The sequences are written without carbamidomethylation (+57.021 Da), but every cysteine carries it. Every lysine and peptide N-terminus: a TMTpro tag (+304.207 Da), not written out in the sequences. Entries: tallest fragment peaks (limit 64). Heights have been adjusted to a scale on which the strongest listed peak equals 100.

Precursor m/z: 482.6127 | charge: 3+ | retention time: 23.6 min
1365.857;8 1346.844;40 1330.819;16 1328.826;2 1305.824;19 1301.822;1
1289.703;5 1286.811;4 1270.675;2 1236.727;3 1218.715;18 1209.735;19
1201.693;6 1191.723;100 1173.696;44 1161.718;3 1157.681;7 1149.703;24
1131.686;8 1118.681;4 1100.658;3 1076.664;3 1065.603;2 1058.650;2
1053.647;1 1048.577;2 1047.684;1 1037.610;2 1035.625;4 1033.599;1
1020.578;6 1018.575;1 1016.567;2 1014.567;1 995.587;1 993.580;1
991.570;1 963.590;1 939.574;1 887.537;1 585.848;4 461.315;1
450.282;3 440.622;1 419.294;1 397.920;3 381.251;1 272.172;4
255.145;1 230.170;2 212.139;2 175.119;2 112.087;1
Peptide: RGS[Phospho]GKPR [moderate]
Peak identities: 175.12 (y1 +R), 272.17 (y2 +P), 381.25 (y4++ +GK), 461.32 (b1 +R), 255.15 (y2-NH3), 887.54 (y6-H3PO4), 1076.66 (b5-H3PO4), 112.09 (Imm-R-NH3)

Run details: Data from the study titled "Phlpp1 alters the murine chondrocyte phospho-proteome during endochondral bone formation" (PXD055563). In terms of species, the sample is from Mus musculus. Conditions of this sample: material: chondrocytes; extract: phosphopeptide enriched (Fe-NTA); fraction: 04. The enzyme used for digestion was trypsin. Acquisition was done on Orbitrap Fusion Lumos.